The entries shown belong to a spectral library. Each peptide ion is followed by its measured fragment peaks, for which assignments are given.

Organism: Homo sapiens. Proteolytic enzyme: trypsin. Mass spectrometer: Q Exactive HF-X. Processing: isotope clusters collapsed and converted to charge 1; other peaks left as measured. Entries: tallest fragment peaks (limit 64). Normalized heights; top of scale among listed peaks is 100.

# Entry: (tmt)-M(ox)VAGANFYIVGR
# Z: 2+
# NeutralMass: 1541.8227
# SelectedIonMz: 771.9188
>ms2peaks
(230.171 100) = whole tag
(1478.836 95)
(958.574 71)
(1323.716 39)
(358.266 35)
(1105.644 31)
(120.081 31) = F immonium
(175.119 27) = y1
(1218.728 26)
(1191.745 23)
(136.076 23) = Y immonium
(110.071 19)
(1320.706 19)
(313.208 18)
(376.277 15)
(1542.916 14)
(1067.566 14) = y10
(725.416 13) = b6-CH4SO
(872.486 12) = b7-CH4SO
(1166.636 11) = y11
(285.214 11)
(412.277 10) = b2-CH4SO
(996.529 10) = y9
(1035.549 10) = b8-CH4SO
(1249.672 9)
(1318.799 8)
(188.160 8)
(1079.663 7)
(546.310 7)
(158.093 7) = y1-NH3
(1436.790 7)
(173.150 7)
(314.185 7) = y3-NH3
(483.314 7) = b3-CH4SO
(377.206 6) = b1
(186.153 6)
(248.181 6)
(1400.833 6)
(232.141 6) = y2
(231.098 6)
(181.098 6)
(936.487 6) = b7
(112.087 5) = R-NH3 immonium
(215.114 5) = y2-NH3
(789.414 5) = b6
(444.295 5) = y4
(176.160 5)
(384.282 5)
(1387.798 4)
(1527.812 4)
(358.231 4)
(101.071 4)
(175.157 4)
(183.150 4)
(436.746 4)
(102.055 4)
(1385.788 4)
(201.124 4)
(228.135 4)
(331.209 4) = y3
(343.255 4)
(115.087 3)
(235.120 3)
(313.244 3)
$$$$
Assignment confidence: 99%

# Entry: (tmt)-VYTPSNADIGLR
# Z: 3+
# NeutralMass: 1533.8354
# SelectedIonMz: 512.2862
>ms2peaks
(593.351 100) = b3
(492.303 99) = b2
(458.310 92) = y4
(329.240 81) = b1
(230.171 76) = whole tag
(175.119 49) = y1
(316.130 48)
(110.072 42)
(345.225 38) = y3
(573.337 34) = y5
(301.244 33) = a1
(575.340 25) = b3-H2O
(136.076 25) = Y immonium
(549.325 22)
(158.093 21) = y1-NH3
(1105.709 21)
(288.135 21)
(565.356 21) = a3
(759.425 21) = b5-H2O
(644.374 19) = y6
(845.450 16) = y8
(758.418 15) = y7
(376.277 15)
(328.199 13) = y3-NH3
(464.309 13) = a2
(120.081 12)
(777.436 12) = b5
(157.098 11) = internal PS-CO
(828.423 10) = y8-NH3
(143.118 9) = internal IG-CO
(171.113 9) = internal IG
(186.088 8) = internal NA
(1219.792 8)
(201.124 7)
(107.049 7)
(271.177 7) = y2-NH3
(1534.919 7)
(185.093 6) = internal PS
(299.136 6) = internal PSN
(167.082 6) = internal PS-H2O
(949.588 6)
(116.071 6)
(281.125 6) = internal PSN-H2O
(549.360 5)
(888.526 5)
(286.141 5) = internal TPS
(441.304 5)
(638.383 5)
(480.795 5)
(441.283 5) = y4-NH3
(173.150 5)
(556.311 5) = y5-NH3
(112.087 4) = R-NH3 immonium
(558.257 4)
(301.208 4)
(248.182 4)
(115.087 4)
(288.204 4) = y2
(489.338 4)
(463.309 4)
(749.444 4) = a5
(741.391 4) = y7-NH3
(925.478 4) = y9-NH3
(141.066 3)
$$$$
Assignment confidence: 99%

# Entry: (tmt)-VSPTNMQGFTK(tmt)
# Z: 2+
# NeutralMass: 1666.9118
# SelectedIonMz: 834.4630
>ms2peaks
(230.171 100) = whole tag
(1668.927 54)
(329.240 39) = b1
(301.244 31) = a1
(416.272 30) = b2
(376.277 22) = y1
(681.415 21) = y4
(1512.801 18)
(477.324 16) = y2
(1253.661 14)
(1340.693 12)
(728.417 11) = b5
(1510.797 10)
(388.276 7) = a2
(173.150 7)
(110.071 7)
(120.081 6) = F immonium
(624.394 6) = y3
(859.456 6) = b6
(1055.562 6)
(188.160 5)
(1651.903 5)
(1044.536 5) = b8
(941.517 5)
(810.477 5)
(176.160 5)
(186.153 4)
(1495.786 4)
(1192.608 4)
(809.474 4) = y5
(614.372 4) = b4
(792.450 4) = y5-NH3
(988.518 4)
(175.119 4)
(136.076 4)
(313.151 4) = internal PTN
(722.311 4)
(156.124 4)
(248.181 3)
(1163.612 3)
(155.126 3)
(1439.762 3)
(175.157 3)
(313.244 3)
(832.465 3)
(1156.608 3)
(1097.541 2)
(158.137 2)
(386.260 2)
(1322.668 2) = y10-NH3
(700.422 2) = a5
(400.183 2) = internal SPTN
(229.167 2)
(586.377 2) = a4
(831.462 2) = a6
(940.515 2) = y6
(185.092 2)
(987.515 2) = b7
(214.285 2)
(372.282 2)
(1293.653 2)
(101.071 2) = Q immonium
(1624.902 2)
(1310.671 2)
$$$$
Assignment confidence: 99%

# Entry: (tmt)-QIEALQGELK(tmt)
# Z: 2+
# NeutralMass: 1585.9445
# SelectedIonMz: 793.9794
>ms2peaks
(230.171 100) = whole tag
(1586.959 62) = precursor
(358.230 52) = b1
(376.277 35) = y1
(600.357 28) = b3
(671.395 26) = b4
(1430.835 21)
(489.361 21) = y2
(330.234 20) = a1
(471.315 19) = b2
(675.426 19) = y4
(110.072 18)
(1567.951 14)
(1428.827 12)
(803.486 11) = y5
(987.607 11) = y7
(1098.601 10) = b8
(173.150 10)
(912.539 9) = b6
(1116.650 9) = y8
(916.569 8) = y6
(785.476 8) = precursor-NH3²⁺
(1229.735 8) = y9
(175.119 7)
(443.319 7) = a2
(176.160 6)
(136.076 6)
(188.160 6)
(186.153 6)
(120.081 6)
(247.197 5)
(786.458 5) = y5-NH3
(248.182 5)
(175.157 5)
(969.559 5) = b7
(572.362 5) = a3
(1411.807 4)
(1211.689 4) = b9
(101.071 4) = Q immonium
(618.404 4) = y3
(643.400 3) = a4
(155.126 3)
(1414.813 3)
(314.172 3) = internal IEA
(156.124 3)
(756.485 3)
(343.255 3)
(315.260 3)
(1070.608 3) = a8
(313.244 3)
(158.137 3)
(315.129 2) = internal QGE
(801.509 2)
(229.167 2)
(242.150 2) = internal LQ
(386.260 2)
(201.124 2)
(1357.791 2)
(102.055 2) = E immonium
(186.088 2) = internal QG
(330.270 2)
(648.395 2)
(187.145 2)
(158.130 2)
$$$$
Assignment confidence: 99%

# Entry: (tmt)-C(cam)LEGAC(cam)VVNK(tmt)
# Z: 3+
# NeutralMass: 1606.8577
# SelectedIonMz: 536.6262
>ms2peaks
(230.171 100) = whole tag
(490.320 64) = y2
(376.277 51) = y1
(689.351 47) = b4
(760.388 38) = b5
(589.389 37) = y3
(110.071 34)
(133.043 31) = C(cam) immonium
(632.329 28) = b3
(829.410 26)
(920.419 22) = b6
(175.119 19)
(602.372 19)
(501.324 17)
(390.202 16) = b1
(865.520 16)
(503.286 15) = b2
(892.425 14) = a6
(732.393 14) = a5
(120.081 14)
(1062.599 14)
(248.181 12)
(473.293 10) = y2-NH3
(136.076 9)
(584.362 9)
(585.299 9)
(158.060 9)
(198.088 9)
(232.112 9)
(675.389 8)
(343.255 8)
(1126.600 8)
(728.454 8)
(688.459 8) = y4
(1012.556 8)
(456.339 8)
(147.077 7)
(657.377 7)
(1543.867 7)
(102.055 7) = E immonium
(837.524 7)
(702.457 7)
(475.346 6)
(1034.606 6)
(805.379 6)
(244.094 6)
(576.393 6)
(430.287 6)
(1072.739 6)
(101.071 6)
(313.244 6)
(173.150 6)
(330.271 5)
(261.120 5)
(188.160 5)
(473.330 5)
(367.230 5)
(447.313 4)
(329.239 4)
(217.134 4)
(331.219 4)
(757.490 4)
(400.277 4)
(183.150 4)
$$$$
Assignment confidence: 99%